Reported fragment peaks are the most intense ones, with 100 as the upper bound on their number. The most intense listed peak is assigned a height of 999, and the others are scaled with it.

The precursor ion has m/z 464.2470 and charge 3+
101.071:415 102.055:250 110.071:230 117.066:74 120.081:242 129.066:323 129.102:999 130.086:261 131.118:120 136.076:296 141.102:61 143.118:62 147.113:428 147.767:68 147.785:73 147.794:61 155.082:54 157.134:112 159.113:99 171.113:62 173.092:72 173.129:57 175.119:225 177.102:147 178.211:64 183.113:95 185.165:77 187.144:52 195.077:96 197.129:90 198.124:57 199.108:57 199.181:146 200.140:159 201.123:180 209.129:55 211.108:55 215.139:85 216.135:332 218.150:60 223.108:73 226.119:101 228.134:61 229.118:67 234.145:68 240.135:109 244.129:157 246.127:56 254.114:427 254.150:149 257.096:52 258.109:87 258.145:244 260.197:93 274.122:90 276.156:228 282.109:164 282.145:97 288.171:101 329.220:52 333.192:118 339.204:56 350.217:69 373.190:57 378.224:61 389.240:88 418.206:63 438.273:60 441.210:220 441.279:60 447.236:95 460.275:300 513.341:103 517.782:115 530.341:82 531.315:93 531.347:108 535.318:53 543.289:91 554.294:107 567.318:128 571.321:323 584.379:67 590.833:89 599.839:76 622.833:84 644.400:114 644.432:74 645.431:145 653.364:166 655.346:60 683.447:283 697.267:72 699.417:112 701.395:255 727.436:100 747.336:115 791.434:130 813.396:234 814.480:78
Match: GAEVDKM(+15.99)IAAIEK - secure
Modified residues: oxidation on M7; Monoisotopic mass: 1389.7174 Da; Mass error: +1.3 ppm; Intensity explained: 33%; Precursor neutral mass: 1389.719 Da
What each peak is:
101.071  a2
102.055  E immonium
129.066  b2
129.102  y1-H2O
130.086  y1-NH3
147.113  y1
258.109  b3
258.145  y2-H2O
276.156  y2
389.240  y3
460.275  y4
517.782  y9²⁺
531.315  y5
535.318  y10-CH4SO²⁺
567.318  y10²⁺
644.400  y6
727.436  y7-CH4SO
747.336  b7
791.434  y7

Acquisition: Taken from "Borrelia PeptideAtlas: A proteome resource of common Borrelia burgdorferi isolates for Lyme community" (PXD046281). Species: Borreliella burgdorferi. Sample conditions: run type: fraction series; strain: B31-5A4; extract: total proteome, high pH reversed-phase fractionation; fraction: fraction 14.